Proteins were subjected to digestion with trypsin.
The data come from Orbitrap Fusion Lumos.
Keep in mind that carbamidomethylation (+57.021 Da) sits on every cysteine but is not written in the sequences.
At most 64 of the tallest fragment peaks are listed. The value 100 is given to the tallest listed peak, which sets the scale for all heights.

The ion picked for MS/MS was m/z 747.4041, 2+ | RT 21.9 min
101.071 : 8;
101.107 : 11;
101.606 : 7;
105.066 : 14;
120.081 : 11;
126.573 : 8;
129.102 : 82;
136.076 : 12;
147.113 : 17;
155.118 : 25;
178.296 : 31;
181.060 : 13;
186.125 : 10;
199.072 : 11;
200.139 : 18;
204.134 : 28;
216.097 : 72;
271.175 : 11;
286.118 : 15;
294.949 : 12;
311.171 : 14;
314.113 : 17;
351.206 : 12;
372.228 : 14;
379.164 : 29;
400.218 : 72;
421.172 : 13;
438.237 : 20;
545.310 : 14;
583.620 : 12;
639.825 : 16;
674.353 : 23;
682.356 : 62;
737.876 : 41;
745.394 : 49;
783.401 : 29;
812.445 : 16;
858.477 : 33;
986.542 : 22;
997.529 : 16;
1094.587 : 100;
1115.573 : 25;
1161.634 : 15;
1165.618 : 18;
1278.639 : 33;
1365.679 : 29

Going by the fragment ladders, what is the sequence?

Taking the precursor at m/z 747.4041 with its charge of 2+, we get a neutral mass of 1492.794 Da.

Take water plus a proton (19.018) as the start and read the y series from the C-terminus:
y1 147.113: +128.095 = K
y2 204.134: +57.021 = G
y3 351.206: +147.072 = F
y4 438.237: +87.031 = S
y6 682.356: +244.119 = a mass that would fit F + P, or L/I + M
y7 783.401: +101.045 = T
y9 997.529: +214.128 = a mass that would fit L/I + T
y10 1094.587: +97.058 = P
y11 1165.618: +71.031 = A
y13 1365.679: +200.061 = a mass that would fit A + E
Last y ion to whole peptide (MH+): 128.12 = K

b series | from N-terminus | start H+ (1.007):
b2 200.139: +199.132 = a mass that would fit A + K
b4 400.218: +200.079 = a mass that would fit A + E
b(n) 812.445: +412.227 = residues not identified by this step

Across the two ladders, b 200.139 to the complement of y 1365.679: 71.01 = A
Across the two ladders, b 200.139 to the complement of y 1165.618: 129.05 = E

From these steps alone: KAEAP(214.128 Da)T(244.119 Da)SFGK.

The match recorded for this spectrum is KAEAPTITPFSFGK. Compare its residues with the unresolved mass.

- TI: calculated 214.132, observed 214.128
- PF: calculated 244.121, observed 244.119
Calculated mass 1492.793 Da; observed 1492.794 Da.

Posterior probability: 99%
Annotated peaks: a1 = 101.107, immonium F = 120.081, y1-H2O = 129.102, y1 = 147.113, y2-H2O = 186.125, b2 = 200.139, y2 = 204.134, b3-H2O = 311.171, y3 = 351.206, b4 = 400.218, y4 = 438.237, b13(2+) = 674.353, y6 = 682.356, y7 = 783.401, b8 = 812.445, y9 = 997.529, y10 = 1094.587, y11 = 1165.618, y13 = 1365.679